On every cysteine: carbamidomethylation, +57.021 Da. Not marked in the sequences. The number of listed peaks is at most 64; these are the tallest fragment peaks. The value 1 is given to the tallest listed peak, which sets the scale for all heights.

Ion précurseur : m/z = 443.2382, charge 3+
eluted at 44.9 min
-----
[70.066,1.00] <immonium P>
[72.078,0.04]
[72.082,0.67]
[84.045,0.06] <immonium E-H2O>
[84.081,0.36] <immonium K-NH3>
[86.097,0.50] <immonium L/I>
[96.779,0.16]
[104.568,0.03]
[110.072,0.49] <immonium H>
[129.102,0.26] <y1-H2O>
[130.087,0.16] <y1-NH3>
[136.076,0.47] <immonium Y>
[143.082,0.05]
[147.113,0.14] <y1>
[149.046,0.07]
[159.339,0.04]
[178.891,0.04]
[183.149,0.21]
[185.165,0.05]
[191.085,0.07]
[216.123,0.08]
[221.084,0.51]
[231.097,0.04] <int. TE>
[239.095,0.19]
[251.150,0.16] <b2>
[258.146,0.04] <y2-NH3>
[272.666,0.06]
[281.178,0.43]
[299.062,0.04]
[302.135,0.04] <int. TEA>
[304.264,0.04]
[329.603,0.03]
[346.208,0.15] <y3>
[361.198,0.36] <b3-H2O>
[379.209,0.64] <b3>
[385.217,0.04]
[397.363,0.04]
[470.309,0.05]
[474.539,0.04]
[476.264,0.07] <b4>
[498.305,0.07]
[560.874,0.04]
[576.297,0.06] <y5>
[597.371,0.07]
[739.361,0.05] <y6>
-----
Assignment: HLQPIYTEAQK
ID confidence: 99%
PTMs: none
Chemical formula: C60H94N16O18
Precursor mass error: -0.3 ppm
Explained intensity: 62%
Bonds covered: 7 of 10
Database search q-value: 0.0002
Organism: Bacillus subtilis
Observed mass: 1326.693 Da
Order not shown by the fragments: H1-L2, T7-E8, A9-Q10

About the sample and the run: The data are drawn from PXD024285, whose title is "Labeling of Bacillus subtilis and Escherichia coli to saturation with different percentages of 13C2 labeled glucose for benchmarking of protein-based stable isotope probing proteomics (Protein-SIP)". Organisms in this study: Escherichia coli and Bacillus subtilis subsp. subtilis 6051-HGW. Benchmark for protein-based stable isotope probing: Escherichia coli and Bacillus subtilis pure cultures were grown to saturation labeling with glucose in which 0 to 10% was replaced by single-carbon labeled 13C2 glucose (eight levels, triplicate cultures). Proteomes were measured to test algorithms estimating 13C content of peptides. Experimental condition: strain: ATCC 6051; material: cells; medium: Bacillus minimal medium with glucose; treatment: glucose-2-13C labeling; dose: 0% 13C2 glucose (natural abundance). The digest was prepared with trypsin. The mass spectrometer used was Q Exactive Plus, with HCD as the fragmentation method.